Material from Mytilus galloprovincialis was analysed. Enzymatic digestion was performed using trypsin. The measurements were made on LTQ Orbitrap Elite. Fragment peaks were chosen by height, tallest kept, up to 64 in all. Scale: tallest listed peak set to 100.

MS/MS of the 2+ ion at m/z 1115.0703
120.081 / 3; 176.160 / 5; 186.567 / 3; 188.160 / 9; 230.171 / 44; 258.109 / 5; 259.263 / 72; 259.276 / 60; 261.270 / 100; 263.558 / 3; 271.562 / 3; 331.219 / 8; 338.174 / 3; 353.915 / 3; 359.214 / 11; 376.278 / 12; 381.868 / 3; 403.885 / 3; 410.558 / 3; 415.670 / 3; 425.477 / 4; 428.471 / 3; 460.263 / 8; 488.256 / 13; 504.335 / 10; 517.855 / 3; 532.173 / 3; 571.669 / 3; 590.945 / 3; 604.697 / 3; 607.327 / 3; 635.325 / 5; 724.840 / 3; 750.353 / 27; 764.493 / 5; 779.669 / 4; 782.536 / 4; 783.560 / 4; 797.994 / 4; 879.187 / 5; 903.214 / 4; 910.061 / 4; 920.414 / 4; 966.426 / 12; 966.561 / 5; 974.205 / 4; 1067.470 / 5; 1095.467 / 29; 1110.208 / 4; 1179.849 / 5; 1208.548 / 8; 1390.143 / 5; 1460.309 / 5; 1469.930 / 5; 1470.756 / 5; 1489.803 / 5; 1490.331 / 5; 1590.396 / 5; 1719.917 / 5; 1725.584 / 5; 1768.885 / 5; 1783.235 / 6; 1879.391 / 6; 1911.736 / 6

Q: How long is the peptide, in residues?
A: 14 residues.

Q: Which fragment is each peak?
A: 230.171 tag ion; 1095.467 b7; 750.353 b4; 488.256 b2; 376.278 y1; 966.426 b6; 359.214 b1; 504.335 y2; 460.263 a2; 1208.548 b8; 331.219 a1; 635.325 b3; 764.493 y4; 1067.470 a7; 120.081 F immonium; 607.327 a3

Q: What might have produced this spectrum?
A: [TMT6plex]-EEFDSEEIQEFLQK[TMT6plex] [99%]

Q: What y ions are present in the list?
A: y1, y2 and y4.

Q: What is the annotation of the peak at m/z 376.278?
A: m/z 376.278 is identified as y1, representing the last residue (K), charge 1+.